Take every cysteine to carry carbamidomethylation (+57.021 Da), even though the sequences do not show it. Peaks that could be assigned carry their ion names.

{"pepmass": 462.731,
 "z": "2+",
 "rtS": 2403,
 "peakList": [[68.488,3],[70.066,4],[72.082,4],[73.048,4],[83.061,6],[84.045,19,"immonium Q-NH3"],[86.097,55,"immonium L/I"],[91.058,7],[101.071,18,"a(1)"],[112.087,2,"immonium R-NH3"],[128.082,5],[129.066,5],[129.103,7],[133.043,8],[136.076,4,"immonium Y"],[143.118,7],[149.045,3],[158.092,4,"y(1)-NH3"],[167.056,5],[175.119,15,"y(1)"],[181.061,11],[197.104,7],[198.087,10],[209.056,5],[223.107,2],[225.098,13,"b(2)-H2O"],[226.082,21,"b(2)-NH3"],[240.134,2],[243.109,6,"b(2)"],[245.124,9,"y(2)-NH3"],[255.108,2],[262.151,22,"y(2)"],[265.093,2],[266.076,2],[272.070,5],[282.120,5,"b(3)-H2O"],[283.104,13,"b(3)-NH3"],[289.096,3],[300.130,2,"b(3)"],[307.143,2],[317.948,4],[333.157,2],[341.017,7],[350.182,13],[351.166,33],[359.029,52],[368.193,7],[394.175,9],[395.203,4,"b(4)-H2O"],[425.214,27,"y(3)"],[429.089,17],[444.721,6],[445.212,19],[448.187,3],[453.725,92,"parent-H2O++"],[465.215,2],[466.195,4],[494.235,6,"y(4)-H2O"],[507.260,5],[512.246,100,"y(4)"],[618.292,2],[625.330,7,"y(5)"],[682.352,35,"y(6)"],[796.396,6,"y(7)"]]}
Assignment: QNGLSYSR
Confidence: very strong
Competing matches: none found
Formula: C38H61N13O14
Calculated monoisotopic mass: 923.4461 Da
Matched intensity: 61%
Bond coverage: 7 of 7
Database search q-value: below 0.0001
From protein: Large ribosomal subunit protein bL20 (rplT, Q9I0A2)
Residues: 71-78
Precursor neutral mass: 923.447 Da
Residues whose order the peaks leave open: none

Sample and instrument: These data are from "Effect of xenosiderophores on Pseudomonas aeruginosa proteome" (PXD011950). This one is from Pseudomonas aeruginosa PAO1. Peptides were produced with trypsin as the protease. Instrument | Q Exactive.